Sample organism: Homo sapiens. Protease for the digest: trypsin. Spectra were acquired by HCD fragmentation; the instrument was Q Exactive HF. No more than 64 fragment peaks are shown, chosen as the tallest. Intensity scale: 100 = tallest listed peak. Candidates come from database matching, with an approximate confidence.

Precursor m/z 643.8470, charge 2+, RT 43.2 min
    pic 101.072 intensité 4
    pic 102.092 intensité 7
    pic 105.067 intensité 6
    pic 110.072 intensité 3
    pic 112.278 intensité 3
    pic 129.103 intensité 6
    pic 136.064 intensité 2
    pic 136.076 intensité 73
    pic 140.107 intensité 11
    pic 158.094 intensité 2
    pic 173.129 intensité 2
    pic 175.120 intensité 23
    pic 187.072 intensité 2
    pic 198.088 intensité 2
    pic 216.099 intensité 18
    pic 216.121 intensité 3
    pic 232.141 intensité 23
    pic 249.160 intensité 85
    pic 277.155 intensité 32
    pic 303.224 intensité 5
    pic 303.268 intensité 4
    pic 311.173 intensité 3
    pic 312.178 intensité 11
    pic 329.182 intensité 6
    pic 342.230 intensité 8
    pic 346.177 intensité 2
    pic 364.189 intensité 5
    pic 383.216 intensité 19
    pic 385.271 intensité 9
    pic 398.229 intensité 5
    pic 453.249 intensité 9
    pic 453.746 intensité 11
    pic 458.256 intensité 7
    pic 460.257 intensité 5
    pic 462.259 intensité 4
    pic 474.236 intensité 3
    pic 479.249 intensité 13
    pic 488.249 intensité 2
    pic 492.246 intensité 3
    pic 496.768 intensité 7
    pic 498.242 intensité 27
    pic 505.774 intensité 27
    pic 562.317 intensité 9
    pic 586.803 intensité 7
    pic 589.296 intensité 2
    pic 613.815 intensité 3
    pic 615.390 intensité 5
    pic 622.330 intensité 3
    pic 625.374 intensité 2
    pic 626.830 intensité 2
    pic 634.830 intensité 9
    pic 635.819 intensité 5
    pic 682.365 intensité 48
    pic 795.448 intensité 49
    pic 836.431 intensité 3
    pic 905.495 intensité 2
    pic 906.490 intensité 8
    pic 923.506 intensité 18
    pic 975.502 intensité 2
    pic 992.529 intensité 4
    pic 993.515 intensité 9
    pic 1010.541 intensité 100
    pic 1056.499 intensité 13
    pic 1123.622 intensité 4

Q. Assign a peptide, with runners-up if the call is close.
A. {"YLSQLK(+56.03)DAHR": "90%"}

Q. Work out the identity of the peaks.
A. 101.072 [Q immonium], 110.072 [H immonium], 136.076 [Y immonium], 158.094 [y(1)-NH3], 175.120 [y(1)], 187.072 [DA internal], 198.088 [SQ-H2O internal], 216.099 [SQ internal], 249.160 [a(2)], 277.155 [b(2)], 311.173 [LSQ-H2O internal], 312.178 [y(2)], 329.182 [LSQ internal], 346.177 [b(3)-H2O], 364.189 [b(3)], 383.216 [y(3)], 398.229 [y(6)++], 453.249 [y(7)-H2O++], 453.746 [y(7)-NH3++], 462.259 [y(7)++], 474.236 [b(4)-H2O], 492.246 [b(4)], 496.768 [y(8)-H2O++], 498.242 [y(4)], 505.774 [y(8)++], 562.317 [y(9)++], 682.365 [y(5)], 795.448 [y(6)], 905.495 [y(7)-H2O], 906.490 [y(7)-NH3], 923.506 [y(7)], 992.529 [y(8)-H2O], 993.515 [y(8)-NH3], 1010.541 [y(8)], 1123.622 [y(9)]

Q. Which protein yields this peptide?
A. Coatomer subunit epsilon (COPE, O14579), residues 273 to 282.

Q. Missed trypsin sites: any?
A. No.

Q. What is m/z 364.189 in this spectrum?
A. The peak at m/z 364.189 comes from b(3), that is, the first 3 residues (YLS), charge 1+.